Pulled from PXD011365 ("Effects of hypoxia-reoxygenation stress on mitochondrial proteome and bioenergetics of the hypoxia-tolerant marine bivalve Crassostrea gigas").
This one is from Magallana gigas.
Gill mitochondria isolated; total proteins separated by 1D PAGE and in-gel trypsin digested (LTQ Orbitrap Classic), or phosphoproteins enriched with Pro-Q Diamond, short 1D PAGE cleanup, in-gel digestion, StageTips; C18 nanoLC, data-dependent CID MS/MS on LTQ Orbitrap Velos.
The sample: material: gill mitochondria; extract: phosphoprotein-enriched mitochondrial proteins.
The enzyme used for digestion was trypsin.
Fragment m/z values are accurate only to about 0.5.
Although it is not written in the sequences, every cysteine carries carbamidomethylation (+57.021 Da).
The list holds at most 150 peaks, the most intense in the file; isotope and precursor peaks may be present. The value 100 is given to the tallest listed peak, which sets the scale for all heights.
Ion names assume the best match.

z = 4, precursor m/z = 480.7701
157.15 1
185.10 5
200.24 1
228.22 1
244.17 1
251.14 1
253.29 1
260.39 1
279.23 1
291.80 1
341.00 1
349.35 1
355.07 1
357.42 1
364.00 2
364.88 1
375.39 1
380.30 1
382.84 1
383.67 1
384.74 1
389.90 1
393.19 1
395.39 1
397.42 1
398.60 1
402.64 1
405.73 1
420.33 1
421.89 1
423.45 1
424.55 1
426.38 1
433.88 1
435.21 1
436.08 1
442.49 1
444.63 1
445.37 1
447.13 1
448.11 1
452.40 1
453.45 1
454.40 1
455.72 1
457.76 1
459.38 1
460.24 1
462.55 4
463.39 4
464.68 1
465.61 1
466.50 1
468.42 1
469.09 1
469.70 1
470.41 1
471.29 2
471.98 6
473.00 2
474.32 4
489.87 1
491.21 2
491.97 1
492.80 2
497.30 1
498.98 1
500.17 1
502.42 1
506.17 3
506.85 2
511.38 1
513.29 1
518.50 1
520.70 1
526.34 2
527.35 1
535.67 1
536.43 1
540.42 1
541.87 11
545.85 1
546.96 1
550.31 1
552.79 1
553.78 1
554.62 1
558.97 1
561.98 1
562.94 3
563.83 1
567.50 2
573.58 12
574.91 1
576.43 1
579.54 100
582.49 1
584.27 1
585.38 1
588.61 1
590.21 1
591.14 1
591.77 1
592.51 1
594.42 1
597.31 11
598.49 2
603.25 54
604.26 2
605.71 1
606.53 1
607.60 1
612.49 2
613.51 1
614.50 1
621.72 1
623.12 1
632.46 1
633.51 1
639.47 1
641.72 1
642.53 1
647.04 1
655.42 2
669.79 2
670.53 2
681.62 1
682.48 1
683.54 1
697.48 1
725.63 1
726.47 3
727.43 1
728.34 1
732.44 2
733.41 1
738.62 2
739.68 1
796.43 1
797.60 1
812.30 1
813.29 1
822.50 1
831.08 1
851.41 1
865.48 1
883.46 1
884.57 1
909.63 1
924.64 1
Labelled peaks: 726.47 y6+, 364.00 y6++, 506.17 y9++ +SPT, 562.94 y10++ +I, 738.62 y13++ +HDV, 541.87 y14+++ +F, 579.54 y15+++ +I, 603.25 y16+++ +A, 185.10 b2+ +IA, 573.58 y15-H2O+++, 727.43 y6+ 13C
Ranking:
* IAIFHDVISPTSIEHLK (confidence 99%)
Modifications: none | Calculated mass: 1919.0516 Da | Matched intensity: 58% | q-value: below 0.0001 | Observed mass: 1919.051 Da